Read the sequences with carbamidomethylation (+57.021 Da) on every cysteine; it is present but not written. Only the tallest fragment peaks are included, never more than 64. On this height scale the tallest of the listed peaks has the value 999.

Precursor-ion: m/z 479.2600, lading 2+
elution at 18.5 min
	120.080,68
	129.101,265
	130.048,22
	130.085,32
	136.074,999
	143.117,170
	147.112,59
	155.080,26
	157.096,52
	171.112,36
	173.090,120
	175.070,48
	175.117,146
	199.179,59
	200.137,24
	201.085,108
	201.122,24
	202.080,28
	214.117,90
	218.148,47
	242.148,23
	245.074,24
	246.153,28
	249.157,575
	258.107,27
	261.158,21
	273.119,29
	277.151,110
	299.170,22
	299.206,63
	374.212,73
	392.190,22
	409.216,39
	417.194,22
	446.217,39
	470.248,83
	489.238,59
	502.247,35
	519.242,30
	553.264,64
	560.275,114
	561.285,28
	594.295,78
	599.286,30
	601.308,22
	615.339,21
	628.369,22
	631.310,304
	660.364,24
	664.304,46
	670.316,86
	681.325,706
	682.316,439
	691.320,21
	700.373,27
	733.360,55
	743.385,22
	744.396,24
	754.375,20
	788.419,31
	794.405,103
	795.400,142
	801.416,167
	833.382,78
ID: GVGIAADAAGR (99%)
Formula: C39H68N14O14; Calculated monoisotopic mass: 956.5039 Da; Error: +1.6 ppm; Share of listed intensity explained: 22%; Bond coverage: 7 of 10; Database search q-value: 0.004
Peak identities:
  129.101 a2
  157.096 b2
  175.117 y1
  214.117 b3
  242.148 internal-GIA
  258.107 internal-AAD
  374.212 y4
  470.248 p-H2O^2+
  489.238 y5
  560.275 y6
  631.310 y7
  744.396 y8
  801.416 y9

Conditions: The sample was digested using trypsin. Precursors were fragmented using HCD; instrument: Orbitrap Exploris 480.